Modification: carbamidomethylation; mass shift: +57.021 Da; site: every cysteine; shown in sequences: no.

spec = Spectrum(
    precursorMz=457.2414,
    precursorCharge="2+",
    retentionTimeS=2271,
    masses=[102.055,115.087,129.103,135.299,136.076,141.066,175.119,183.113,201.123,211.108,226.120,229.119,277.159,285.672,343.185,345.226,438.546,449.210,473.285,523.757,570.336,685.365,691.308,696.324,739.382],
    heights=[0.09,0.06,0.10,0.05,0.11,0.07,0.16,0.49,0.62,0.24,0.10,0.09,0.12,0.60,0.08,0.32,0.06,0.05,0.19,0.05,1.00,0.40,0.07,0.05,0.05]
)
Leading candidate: EVDPQGIR, 50%; alternatively EVDPQGLR, 50%
Neutral mass: 912.468 Da
Ions assigned for the leading candidate: y5 (570.336), a2 (201.123), y5(2+) (285.672), y6 (685.365), y3 (345.226), b2-18 (211.108), y4 (473.285), y1 (175.119), y5-17(2+) (277.159), PQ internal (226.120), a1 (102.055), b2 (229.119), y6(2+) (343.185)

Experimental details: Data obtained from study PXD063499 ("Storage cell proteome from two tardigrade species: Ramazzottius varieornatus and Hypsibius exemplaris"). Species in the dataset: Ramazzottius varieornatus and Hypsibius exemplaris. Sample details: material: storage cells; treatment: starved 48 h. Digest: trypsin. Measured on Orbitrap Exploris 480 (HCD).